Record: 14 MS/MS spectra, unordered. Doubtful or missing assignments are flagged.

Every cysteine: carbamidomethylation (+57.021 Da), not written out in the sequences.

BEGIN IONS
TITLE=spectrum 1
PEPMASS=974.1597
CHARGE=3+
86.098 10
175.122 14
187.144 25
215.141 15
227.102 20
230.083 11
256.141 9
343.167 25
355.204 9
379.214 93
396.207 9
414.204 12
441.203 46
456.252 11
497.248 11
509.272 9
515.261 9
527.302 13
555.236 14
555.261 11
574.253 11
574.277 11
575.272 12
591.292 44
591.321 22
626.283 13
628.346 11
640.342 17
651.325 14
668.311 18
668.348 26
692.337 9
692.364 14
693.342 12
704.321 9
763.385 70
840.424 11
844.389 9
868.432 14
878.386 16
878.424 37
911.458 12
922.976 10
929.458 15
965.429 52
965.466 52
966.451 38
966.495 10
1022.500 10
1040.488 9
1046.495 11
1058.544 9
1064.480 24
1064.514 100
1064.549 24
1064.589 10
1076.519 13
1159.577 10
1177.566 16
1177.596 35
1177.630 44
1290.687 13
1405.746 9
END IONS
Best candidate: TISATATTEAEPEVDNLLVSDATPDGFR (probable)
Chemical formula: C124H198N32O49
Monoisotopic mass: 2919.3985 Da
Matched intensity: 51%
Source protein: Isoform 2 of Tenascin (TNC, P24821-2)
Annotation: 86.098 imm. L/I | 175.122 y1 | 187.144 a2 | 215.141 b2 | 343.167 internal DNL | 355.204 b4-H2O | 379.214 y3 | 441.203 internal PEVD | 456.252 b5-H2O | 574.253 y5-NH3 | 591.292 y5 | 628.346 b7-H2O | 692.337 y6 | 763.385 y7 | 878.386 y8 | 922.976 y17(2+) | 929.458 b10-H2O | 965.429 y9 | 1046.495 y10-H2O | 1064.514 y10 | 1076.519 b11 | 1159.577 y11-H2O | 1177.596 y11 | 1290.687 y12

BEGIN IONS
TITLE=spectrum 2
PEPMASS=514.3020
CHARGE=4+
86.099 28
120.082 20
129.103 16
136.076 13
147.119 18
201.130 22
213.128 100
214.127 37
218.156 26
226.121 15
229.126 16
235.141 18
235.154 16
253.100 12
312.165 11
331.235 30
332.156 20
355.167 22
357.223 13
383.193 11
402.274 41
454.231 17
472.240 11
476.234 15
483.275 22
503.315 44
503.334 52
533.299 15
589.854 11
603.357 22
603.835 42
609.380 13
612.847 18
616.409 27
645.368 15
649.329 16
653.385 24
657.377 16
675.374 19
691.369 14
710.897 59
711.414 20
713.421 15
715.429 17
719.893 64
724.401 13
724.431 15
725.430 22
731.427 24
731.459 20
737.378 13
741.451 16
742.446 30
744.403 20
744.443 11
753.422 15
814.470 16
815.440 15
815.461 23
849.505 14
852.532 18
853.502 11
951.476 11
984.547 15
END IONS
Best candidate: EVFRPLKPAGEVDLTALAK (probable)
Chemical formula: C94H156N24O27
Monoisotopic mass: 2053.1572 Da
Matched intensity: 37%
Annotation: 86.099 imm. L/I | 120.082 imm. F | 129.103 y1-H2O | 226.121 internal PAG | 331.235 y3 | 402.274 y4 | 454.231 internal PAGEV | 503.315 y5 | 603.835 b11-H2O(2+) | 612.847 b11(2+) | 616.409 y6 | 653.385 b12-H2O(2+) | 710.897 b13-H2O(2+) | 713.421 y14(2+) | 719.893 b13(2+) | 724.401 b6-H2O | 731.427 y7 | 753.422 y15-NH3(2+) | 853.502 b7-NH3

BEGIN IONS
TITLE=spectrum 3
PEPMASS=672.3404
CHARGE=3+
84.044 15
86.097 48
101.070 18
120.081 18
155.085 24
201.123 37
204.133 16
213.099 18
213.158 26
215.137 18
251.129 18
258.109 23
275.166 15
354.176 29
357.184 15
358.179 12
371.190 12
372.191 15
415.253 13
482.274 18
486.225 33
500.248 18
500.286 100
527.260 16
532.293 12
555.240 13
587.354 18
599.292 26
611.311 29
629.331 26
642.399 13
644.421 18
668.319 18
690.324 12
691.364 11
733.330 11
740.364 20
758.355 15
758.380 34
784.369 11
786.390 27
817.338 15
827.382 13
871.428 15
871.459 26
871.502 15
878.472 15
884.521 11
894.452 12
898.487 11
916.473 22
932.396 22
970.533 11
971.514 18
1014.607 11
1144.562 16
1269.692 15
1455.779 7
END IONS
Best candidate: DLQEIMDSLVLEEPGAAGK (probable)
Chemical formula: C86H143N21O32S
Monoisotopic mass: 2013.9929 Da
Matched intensity: 42%
Source protein: Pleckstrin homology-like domain family B member 1 (PHLDB1, Q86UU1)
Annotation: 84.044 imm. E-H2O | 86.097 imm. L/I | 101.070 imm. Q | 201.123 a2 | 204.133 y2 | 357.184 b3 | 486.225 b4 | 500.286 y6 | 611.311 y7-H2O | 629.331 y7 | 740.364 y8-H2O | 758.380 y8 | 827.382 b7-H2O | 871.459 y9 | 932.396 b8 | 970.533 y10 | 1144.562 b10

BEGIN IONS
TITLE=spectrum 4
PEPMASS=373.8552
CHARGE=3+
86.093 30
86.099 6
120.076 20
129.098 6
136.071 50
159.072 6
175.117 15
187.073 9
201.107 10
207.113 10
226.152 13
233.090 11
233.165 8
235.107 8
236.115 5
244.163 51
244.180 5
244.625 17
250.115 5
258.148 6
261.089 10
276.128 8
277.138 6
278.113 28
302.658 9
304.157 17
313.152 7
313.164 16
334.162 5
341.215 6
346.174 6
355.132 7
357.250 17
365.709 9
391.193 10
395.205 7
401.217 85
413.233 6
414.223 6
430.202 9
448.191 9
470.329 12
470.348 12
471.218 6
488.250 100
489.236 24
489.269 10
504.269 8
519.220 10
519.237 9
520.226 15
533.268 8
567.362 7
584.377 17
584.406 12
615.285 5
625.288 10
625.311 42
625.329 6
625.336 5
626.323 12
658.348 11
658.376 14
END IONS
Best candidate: ADFQGISPER (confident)
Chemical formula: C48H74N14O17
Monoisotopic mass: 1118.5356 Da
Matched intensity: 32%
Source protein: Dolichyl-diphosphooligosaccharide--protein glycosyltransferase subunit DAD1 (DAD1, P61803)
Annotation: 86.099 imm. L/I | 175.117 y1 | 187.073 b2 | 201.107 y3(2+) | 236.115 y4-NH3(2+) | 244.625 y4(2+) | 304.157 y2 | 401.217 y3 | 471.218 y4-NH3 | 488.250 y4 | 519.220 b5 | 615.285 b6-NH3 | 658.348 y6

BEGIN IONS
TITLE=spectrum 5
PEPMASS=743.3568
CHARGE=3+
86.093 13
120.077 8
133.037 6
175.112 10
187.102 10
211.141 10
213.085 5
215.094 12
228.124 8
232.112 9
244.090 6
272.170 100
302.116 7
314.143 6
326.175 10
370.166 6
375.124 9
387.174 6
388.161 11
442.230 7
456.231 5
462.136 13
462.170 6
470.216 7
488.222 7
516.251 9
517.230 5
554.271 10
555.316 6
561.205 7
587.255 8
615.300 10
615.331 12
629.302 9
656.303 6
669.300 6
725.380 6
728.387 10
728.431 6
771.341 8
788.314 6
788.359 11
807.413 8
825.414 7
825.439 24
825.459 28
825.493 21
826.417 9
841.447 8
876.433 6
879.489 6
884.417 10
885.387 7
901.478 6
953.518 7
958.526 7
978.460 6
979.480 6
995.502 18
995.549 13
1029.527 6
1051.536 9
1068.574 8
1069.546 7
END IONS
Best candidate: NLCWDVLCVDQPLVEDPR (probable)
Chemical formula: C96H150N26O31S2
Monoisotopic mass: 2227.0402 Da
Matched intensity: 27%
Source protein: Lysosomal alpha-mannosidase (MAN2B1, O00754)
Annotation: 86.093 imm. L/I | 272.170 y2 | 370.166 y3-NH3 | 388.161 b3 | 561.205 internal CWDV | 615.300 y5 | 728.387 y6 | 825.439 y7

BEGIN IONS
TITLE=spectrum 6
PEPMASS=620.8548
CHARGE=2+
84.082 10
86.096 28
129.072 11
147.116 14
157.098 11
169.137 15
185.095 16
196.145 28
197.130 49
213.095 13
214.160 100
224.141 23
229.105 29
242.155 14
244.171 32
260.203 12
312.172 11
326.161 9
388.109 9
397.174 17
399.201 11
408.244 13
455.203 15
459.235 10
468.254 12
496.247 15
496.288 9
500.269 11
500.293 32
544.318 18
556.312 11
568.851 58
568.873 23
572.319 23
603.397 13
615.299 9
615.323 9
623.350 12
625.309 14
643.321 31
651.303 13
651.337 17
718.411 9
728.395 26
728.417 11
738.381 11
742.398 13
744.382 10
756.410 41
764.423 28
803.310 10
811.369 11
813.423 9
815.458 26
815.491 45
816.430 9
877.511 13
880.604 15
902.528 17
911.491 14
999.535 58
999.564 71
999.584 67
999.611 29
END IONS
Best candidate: QIPSPDVFLPK (probable)
Chemical formula: C59H93N13O16
Monoisotopic mass: 1239.6863 Da
Matched intensity: 26%
Source protein: Plasma membrane calcium-transporting ATPase 4 (ATP2B4, P23634)
Annotation: 84.082 imm. K-NH3 | 86.096 imm. L/I | 147.116 y1 | 214.160 a2 | 224.141 b2-H2O | 242.155 b2 | 244.171 y2 | 408.244 y7(2+) | 500.269 y9(2+) | 603.397 y5 | 718.411 y6 | 815.458 y7 | 999.564 y9

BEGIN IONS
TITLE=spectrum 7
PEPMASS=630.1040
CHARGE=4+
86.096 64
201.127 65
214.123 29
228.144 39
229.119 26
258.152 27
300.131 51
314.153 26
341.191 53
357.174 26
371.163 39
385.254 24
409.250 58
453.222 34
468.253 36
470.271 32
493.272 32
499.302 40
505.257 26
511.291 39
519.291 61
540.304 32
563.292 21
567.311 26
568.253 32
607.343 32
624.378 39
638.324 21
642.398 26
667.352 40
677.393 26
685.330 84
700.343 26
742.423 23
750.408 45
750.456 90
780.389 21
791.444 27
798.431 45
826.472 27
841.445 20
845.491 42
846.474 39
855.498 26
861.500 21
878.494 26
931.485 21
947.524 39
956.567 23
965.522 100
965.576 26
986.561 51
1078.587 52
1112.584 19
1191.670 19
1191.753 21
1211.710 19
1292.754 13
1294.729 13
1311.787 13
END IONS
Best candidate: (+42.01)-ADAASQVLLGSGLTILSQPLMYVK (probable)
Chemical formula: C113H189N27O35S
Monoisotopic mass: 2516.3560 Da
Matched intensity: 30%
Source protein: Mitochondrial carrier homolog 2 (MTCH2, Q9Y6C9)
Annotation: 86.096 imm. L/I | 371.163 b4 | 409.250 y3 | 505.257 internal PLMY | 568.253 b6-H2O | 685.330 b7 | 750.408 y6 | 780.389 b8-H2O | 878.494 y7 | 947.524 y8-H2O | 965.522 y8 | 1078.587 y9 | 1112.584 b12 | 1191.670 y10 | 1292.754 y11

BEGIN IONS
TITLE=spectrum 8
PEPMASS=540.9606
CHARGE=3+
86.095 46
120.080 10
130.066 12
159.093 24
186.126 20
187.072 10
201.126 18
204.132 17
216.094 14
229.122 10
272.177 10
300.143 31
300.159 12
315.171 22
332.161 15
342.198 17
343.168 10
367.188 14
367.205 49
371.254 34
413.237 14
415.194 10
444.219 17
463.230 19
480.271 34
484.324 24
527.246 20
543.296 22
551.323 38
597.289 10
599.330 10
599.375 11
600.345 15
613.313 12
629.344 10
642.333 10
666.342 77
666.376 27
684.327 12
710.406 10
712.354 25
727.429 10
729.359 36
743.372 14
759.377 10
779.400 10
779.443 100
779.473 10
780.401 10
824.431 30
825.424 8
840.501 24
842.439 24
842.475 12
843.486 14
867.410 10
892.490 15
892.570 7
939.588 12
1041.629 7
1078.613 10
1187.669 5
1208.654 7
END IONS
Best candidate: VTNVEWLLDALYGK (confident)
Chemical formula: C76H117N17O22
Monoisotopic mass: 1619.8559 Da
Matched intensity: 44%
Source protein: Apoptosis-associated speck-like protein containing a CARD (PYCARD, Q9ULZ3)
Annotation: 86.095 imm. L/I | 159.093 imm. W | 186.126 y2-H2O | 201.126 b2 | 204.132 y2 | 300.159 internal LDA | 315.171 b3 | 367.205 y3 | 551.323 y5 | 666.342 y6 | 729.359 b6 | 779.443 y7 | 824.431 b7-H2O | 825.424 b7-NH3 | 842.439 b7 | 1078.613 y9

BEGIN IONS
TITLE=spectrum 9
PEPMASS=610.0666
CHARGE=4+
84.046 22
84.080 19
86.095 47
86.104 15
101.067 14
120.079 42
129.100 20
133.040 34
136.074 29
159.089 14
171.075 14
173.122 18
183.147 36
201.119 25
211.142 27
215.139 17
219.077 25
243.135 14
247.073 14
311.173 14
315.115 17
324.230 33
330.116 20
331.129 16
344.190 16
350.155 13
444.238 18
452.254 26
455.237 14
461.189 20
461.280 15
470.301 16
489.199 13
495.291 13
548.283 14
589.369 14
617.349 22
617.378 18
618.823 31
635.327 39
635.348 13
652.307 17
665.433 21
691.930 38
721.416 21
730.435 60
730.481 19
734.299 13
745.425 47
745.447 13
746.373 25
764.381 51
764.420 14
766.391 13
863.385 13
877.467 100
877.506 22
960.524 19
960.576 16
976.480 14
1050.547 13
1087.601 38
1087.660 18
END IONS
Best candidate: KLEVFLCCATQPIIESSSNIK (probable)
Chemical formula: C106H177N27O34S2
Monoisotopic mass: 2436.2393 Da
Matched intensity: 33%
Source protein: Protein XRP2 (RP2, O75695)
Annotation: 84.046 imm. E-H2O | 84.080 imm. K-NH3 | 86.095 imm. L/I | 120.079 imm. F | 324.230 internal PII | 461.280 y4 | 470.301 b4 | 589.369 a5 | 617.378 b5 | 635.327 y6 | 746.373 y7-H2O | 764.381 y7 | 877.467 y8 | 1087.601 y10

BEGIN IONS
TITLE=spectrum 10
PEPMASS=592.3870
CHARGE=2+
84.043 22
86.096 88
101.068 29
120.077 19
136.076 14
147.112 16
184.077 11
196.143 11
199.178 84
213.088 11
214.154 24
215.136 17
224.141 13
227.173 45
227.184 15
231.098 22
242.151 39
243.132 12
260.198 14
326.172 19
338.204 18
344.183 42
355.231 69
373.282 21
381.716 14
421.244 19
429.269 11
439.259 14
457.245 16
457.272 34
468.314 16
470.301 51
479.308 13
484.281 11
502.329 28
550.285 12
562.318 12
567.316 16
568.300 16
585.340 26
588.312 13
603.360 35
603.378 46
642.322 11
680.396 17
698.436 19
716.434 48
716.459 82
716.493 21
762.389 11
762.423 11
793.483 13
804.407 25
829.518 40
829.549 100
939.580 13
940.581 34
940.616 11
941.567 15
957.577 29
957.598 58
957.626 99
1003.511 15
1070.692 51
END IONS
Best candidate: ILQIITELIK (confident)
Chemical formula: C56H102N12O15
Monoisotopic mass: 1182.7588 Da
Matched intensity: 56%
Source protein: ATP-dependent RNA helicase DHX29 (DHX29, Q7Z478)
Annotation: 86.096 imm. L/I | 147.112 y1 | 199.178 a2 | 213.088 internal TE-H2O | 227.173 b2 | 231.098 internal TE | 242.151 internal LQ | 260.198 y2 | 326.172 internal ITE-H2O | 338.204 b3-NH3 | 344.183 internal ITE | 355.231 b3 | 373.282 y3 | 468.314 b4 | 470.301 y8-H2O(2+) | 479.308 y8(2+) | 502.329 y4 | 603.378 y5 | 698.436 y6-H2O | 716.459 y6 | 793.483 b7-H2O | 829.549 y7 | 939.580 y8-H2O | 940.581 y8-NH3 | 957.598 y8 | 1070.692 y9

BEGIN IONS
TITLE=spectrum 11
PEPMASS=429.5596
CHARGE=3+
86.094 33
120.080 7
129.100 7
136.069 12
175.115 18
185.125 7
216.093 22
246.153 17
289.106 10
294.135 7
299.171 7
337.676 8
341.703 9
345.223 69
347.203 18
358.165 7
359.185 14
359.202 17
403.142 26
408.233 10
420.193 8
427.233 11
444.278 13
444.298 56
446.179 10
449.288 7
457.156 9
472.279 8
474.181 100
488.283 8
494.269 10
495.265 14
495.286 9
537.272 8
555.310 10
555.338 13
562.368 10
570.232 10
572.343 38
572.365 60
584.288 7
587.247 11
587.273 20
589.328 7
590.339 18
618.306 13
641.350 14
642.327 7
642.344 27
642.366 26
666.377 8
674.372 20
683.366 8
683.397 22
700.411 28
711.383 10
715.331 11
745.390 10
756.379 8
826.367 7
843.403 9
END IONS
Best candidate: CQNALQQVVAR (confident)
Chemical formula: C52H91N19O17S
Monoisotopic mass: 1285.6561 Da
Matched intensity: 45%
Source protein: Glutamine--fructose-6-phosphate aminotransferase [isomerizing] 1 (GFPT1, Q06210)
Annotation: 86.094 imm. L/I | 175.115 y1 | 246.153 y2 | 299.171 internal NAL | 345.223 y3 | 403.142 b3 | 427.233 internal QNAL | 444.298 y4 | 446.179 a4 | 457.156 b4-NH3 | 474.181 b4 | 555.310 y10-NH3(2+) | 570.232 b5-NH3 | 572.343 y5 | 700.411 y6 | 715.331 b6 | 826.367 b7-NH3

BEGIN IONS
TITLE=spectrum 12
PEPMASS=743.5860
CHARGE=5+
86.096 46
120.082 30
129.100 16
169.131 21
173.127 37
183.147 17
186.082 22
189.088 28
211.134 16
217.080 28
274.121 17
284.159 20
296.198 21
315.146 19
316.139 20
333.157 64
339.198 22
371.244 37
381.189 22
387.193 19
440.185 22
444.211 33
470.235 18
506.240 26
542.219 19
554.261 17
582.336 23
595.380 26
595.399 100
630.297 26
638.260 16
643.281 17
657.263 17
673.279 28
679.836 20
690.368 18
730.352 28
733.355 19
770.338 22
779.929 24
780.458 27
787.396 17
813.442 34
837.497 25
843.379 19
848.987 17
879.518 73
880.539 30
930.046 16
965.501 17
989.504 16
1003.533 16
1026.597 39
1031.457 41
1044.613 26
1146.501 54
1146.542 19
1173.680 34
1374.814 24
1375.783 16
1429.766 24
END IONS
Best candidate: NAFPVSGQLYTTHLLSLDALLTVIDSTEAHCQAK (possible)
Annotation: 86.096 imm. L/I | 120.082 imm. F | 284.159 internal PVS | 315.146 b3-H2O | 333.157 b3 | 506.240 y4 | 630.297 y11(2+) | 730.352 y13(2+) | 843.379 y7 | 1031.457 y9 | 1146.501 y10

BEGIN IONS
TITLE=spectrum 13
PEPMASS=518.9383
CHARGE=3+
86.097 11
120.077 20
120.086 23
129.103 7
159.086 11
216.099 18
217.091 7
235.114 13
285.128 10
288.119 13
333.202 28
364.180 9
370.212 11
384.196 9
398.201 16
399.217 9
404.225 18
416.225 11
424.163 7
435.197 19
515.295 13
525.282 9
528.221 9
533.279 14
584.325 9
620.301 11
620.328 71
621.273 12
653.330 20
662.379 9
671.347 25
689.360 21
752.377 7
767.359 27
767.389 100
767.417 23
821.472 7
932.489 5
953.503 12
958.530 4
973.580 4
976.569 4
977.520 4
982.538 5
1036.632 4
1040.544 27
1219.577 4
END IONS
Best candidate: SQSIVSSVFSEAWK (probable)
Chemical formula: C70H107N17O23
Monoisotopic mass: 1553.7726 Da
Matched intensity: 26%
Source protein: Ras-associated and pleckstrin homology domains-containing protein 1 (RAPH1, Q70E73)
Annotation: 86.097 imm. L/I | 129.103 y1-H2O | 216.099 b2 | 288.119 internal SEA | 384.196 y6(2+) | 398.201 b4-H2O | 404.225 y3 | 533.279 y4 | 620.301 y5 | 671.347 b7-H2O | 689.360 b7 | 767.359 y6

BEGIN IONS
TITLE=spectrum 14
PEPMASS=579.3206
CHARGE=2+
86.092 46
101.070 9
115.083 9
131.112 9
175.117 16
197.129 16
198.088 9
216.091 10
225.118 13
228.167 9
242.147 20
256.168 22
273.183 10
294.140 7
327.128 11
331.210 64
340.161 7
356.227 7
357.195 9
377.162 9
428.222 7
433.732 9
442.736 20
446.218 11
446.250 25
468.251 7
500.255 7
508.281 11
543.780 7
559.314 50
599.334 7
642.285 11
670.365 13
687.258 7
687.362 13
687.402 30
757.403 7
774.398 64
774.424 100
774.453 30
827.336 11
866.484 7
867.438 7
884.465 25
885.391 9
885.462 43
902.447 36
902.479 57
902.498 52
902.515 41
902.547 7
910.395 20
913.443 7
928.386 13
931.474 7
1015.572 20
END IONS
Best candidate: AAIQSQLDGVR (probable) / AALQSQAEALR (unlikely)
Chemical formula: C48H84N16O17
Monoisotopic mass: 1156.6200 Da
Matched intensity: 34%
Source protein: Exocyst complex component 3 (EXOC3, O60645)
Annotation (top candidate): 101.070 imm. Q | 175.117 y1 | 228.167 a3 | 256.168 b3 | 331.210 y3 | 428.222 y4-H2O | 442.736 y8-H2O(2+) | 508.281 y9(2+) | 559.314 y5 | 774.398 y7 | 884.465 b9 | 902.479 y8 | 1015.572 y9

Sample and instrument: Species: Homo sapiens. Raw data were re-searched with three search engines and a combined score under target-decoy FDR control. Runs are repeated analyses of the same fibroblast line, with no experimental groups. Digestion protease: trypsin. The experiment used TripleTOF 5600 as its mass spectrometer.